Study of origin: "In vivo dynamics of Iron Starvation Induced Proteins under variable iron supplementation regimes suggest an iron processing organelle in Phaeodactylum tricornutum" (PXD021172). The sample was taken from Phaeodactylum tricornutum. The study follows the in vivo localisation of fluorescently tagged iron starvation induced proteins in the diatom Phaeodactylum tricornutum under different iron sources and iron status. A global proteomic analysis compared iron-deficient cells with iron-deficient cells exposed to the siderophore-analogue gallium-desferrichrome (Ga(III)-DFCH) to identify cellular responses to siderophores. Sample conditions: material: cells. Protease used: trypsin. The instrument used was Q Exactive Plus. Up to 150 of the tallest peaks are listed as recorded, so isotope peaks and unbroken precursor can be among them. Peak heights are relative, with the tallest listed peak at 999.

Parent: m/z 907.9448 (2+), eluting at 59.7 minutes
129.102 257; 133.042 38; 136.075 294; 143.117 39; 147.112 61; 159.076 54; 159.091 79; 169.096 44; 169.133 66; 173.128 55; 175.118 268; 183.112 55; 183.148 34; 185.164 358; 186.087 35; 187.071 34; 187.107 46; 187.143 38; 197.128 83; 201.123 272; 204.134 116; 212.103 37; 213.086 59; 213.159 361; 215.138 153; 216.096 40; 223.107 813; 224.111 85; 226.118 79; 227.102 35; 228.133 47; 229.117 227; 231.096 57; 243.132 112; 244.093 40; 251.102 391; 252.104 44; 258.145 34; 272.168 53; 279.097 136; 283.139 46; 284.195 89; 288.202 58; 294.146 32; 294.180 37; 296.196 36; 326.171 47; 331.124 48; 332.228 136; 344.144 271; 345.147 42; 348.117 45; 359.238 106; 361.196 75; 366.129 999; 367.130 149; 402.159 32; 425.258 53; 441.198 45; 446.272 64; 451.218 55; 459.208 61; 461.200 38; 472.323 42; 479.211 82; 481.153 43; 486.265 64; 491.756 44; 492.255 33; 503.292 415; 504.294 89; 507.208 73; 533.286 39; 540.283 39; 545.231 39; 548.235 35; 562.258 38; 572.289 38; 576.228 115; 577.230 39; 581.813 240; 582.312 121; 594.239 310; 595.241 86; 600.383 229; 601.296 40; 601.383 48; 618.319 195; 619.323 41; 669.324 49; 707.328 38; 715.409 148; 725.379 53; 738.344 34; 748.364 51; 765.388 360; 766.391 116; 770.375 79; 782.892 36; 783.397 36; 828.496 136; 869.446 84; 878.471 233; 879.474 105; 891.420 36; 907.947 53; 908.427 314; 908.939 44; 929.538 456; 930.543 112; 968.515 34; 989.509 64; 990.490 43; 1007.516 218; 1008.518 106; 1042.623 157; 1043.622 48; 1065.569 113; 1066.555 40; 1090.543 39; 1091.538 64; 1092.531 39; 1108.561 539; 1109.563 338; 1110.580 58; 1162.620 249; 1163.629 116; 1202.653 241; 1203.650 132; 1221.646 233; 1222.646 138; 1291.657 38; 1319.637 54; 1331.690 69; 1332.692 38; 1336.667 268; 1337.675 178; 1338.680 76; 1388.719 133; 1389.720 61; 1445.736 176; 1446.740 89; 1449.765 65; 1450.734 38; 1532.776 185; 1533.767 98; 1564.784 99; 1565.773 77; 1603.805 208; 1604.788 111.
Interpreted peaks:
366.13: b3
223.11: a2
1108.56: y9
503.29: y4
251.10: b2
765.39: y6
1109.56: y9 iso1
594.24: b5
136.08: Y immonium
201.12: DL-CO internal
344.14: DLD internal
1336.67: y11
129.10: y1-H2O
878.47: y7
1221.65: y10
229.12: DL internal
1007.52: y8
618.32: y5
1337.68: y11 iso1
215.14: IT internal
367.13: b3 iso1
1222.65: y10 iso1
332.23: y2
279.10: YD internal
766.39: y6 iso1
576.23: b5-H2O
243.13: EI internal
1008.52: y8 iso1
879.47: y7 iso1
1564.78: y13
504.29: y4 iso1
595.24: b5 iso1
224.11: a2 iso1
197.13: IT-H2O internal
479.21: b4
1338.68: y11 iso2
507.21: YDLD internal
1449.77: y12
1091.54: y9-NH3
989.51: y8-H2O
446.27: y3
486.27: y4-NH3
147.11: y1
459.21: DITE internal
213.09: TE-H2O internal
231.10: TE internal
451.22: a4
1319.64: y11-NH3
907.95: prec++
725.38: y12++
748.36: y6-NH3
348.12: b3-H2O
252.10: b2 iso1
990.49: y8-NH3
345.15: DLD internal iso1
619.32: y5 iso1
601.30: y5-NH3
1092.53: y9-NH3 iso1
1090.54: y9-H2O
577.23: b5-H2O iso1
187.14: IT-CO internal
707.33: b6
461.20: b4-H2O
782.89: y13++
783.40: y13++ iso1
Match: SYDLDITEIFDGNK[+57.0215]K
Confidence: 70%
Other candidates: something unlisted, 30%